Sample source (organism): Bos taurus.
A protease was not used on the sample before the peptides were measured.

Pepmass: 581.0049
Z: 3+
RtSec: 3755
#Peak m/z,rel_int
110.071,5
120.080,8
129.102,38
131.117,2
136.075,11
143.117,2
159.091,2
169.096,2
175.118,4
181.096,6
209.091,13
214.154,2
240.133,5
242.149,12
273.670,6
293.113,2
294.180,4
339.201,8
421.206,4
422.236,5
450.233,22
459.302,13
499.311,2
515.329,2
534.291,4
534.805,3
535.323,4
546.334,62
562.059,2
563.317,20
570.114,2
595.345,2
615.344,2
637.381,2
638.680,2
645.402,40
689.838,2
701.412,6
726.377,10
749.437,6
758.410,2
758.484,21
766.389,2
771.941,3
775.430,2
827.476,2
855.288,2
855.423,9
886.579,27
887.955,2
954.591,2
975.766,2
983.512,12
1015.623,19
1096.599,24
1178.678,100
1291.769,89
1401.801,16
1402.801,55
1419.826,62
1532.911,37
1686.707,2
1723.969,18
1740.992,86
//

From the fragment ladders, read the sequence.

Charge 3+ and m/z 581.0049 put the neutral mass of the precursor at 1739.993 Da.

y series, read from the C-terminus, starting from water plus a proton (19.018):
y1 175.118: +156.100 = R
y(n) 459.302: +284.184 = possibly K + R (order not shown)
y(n) 546.334: +87.032 = S
y(n) 645.402: +99.068 = V
y(n) 758.484: +113.082 = L/I
y(n) 886.579: +128.095 = K
y(n) 1015.623: +129.044 = E
y(n) 1178.678: +163.055 = Y
y(n) 1291.769: +113.091 = L/I
y(n) 1419.826: +128.057 = Q
y(n) 1532.911: +113.085 = L/I
From the end of the y ladder to the whole peptide (MH+): 208.09 = possibly A + H (order not shown)

Series: b; read from: N-terminus; start: a proton (1.007):
b2 209.091: +208.084 = possibly A + H (order not shown)
b4 450.233: +241.142 = possibly L/I + Q (order not shown)
b5 563.317: +113.084 = L/I
b6 726.377: +163.060 = Y
b7 855.423: +129.046 = E
b8 983.512: +128.089 = K
b9 1096.599: +113.087 = L/I

What the steps support is (208.084 Da)LQLYEKLVS(284.184 Da)R; they leave the rest open. Any L could be I.

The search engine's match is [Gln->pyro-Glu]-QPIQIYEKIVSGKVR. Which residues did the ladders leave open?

[Gln->pyro-Glu]-QP accounts for the 208.084 gap (calc. 208.085).
GKV accounts for the 284.184 gap (calc. 284.185).
Total: 1739.993 Da calculated, 1739.993 Da from the precursor.

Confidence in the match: firm
Labelled peaks: 1178.678 [y10] | 1291.769 [y11] | 1740.992 [precursor] | 546.334 [y5] | 1419.826 [y12] | 1402.801 [y12-NH3] | 645.402 [y6] | 1532.911 [y13] | 886.579 [y8] | 1096.599 [b9] | 450.233 [b4] | 758.484 [y7] | 563.317 [b5] | 1015.623 [y9] | 209.091 [b2] | 459.302 [y4] | 242.149 [int IQ] | 983.512 [b8] | 136.075 [imm. Y] | 726.377 [b6] | 855.423 [b7] | 339.201 [int PIQ] | 181.096 [a2] | 701.412 [y12-H2O++] | 273.670 [y5++] | 422.236 [a4] | 294.180 [a3] | 421.206 [int YEK] | 534.291 [int IYEK] | 535.323 [a5] | 175.118 [y1] | 775.430 [b14-NH3++] | 637.381 [y11-H2O++] | 293.113 [int YE] | 615.344 [int PIQIY] | 214.154 [int IQ-CO] | 499.311 [y9-H2O++]